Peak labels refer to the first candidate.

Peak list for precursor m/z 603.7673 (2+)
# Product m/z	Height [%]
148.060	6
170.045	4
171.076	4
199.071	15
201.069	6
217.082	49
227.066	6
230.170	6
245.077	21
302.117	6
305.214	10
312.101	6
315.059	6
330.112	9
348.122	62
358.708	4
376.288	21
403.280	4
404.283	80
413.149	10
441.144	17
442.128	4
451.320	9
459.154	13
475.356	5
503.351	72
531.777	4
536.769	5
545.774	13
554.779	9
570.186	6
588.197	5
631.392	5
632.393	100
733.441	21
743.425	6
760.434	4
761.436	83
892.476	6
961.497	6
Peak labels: 148.06 = y1; 315.06 = y2; 404.28 = b1; 503.35 = b2; 632.39 = b3; 761.44 = b4; 892.48 = b5; 217.08 = y2-H3PO4; 348.12 = y3-H3PO4; 743.43 = b4-H2O; 961.50 = b6-H3PO4; 376.29 = a1; 475.36 = a2; 733.44 = a4; 554.78 = prec-H3PO4^2+; 305.21 = cleaved tag
Candidate sequences:
1. (tmtpro)-VVEEMS(ph)E	0.99
Mods: a TMTpro tag on the N-terminus and phosphorylation on S6
Bonds covered: 6 of 6
Protein's organism: Mus musculus

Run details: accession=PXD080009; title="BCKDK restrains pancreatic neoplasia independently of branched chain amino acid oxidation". In terms of species, the sample is from Mus musculus. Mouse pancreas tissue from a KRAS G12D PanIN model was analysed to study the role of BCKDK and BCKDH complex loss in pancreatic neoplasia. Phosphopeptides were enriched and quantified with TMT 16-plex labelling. Conditions of this sample: material: pancreas tissue; extract: phosphopeptide enrichment (Fe-NTA). Digested with trypsin. Fragmentation was carried out by HCD, with Orbitrap Fusion Lumos as the instrument.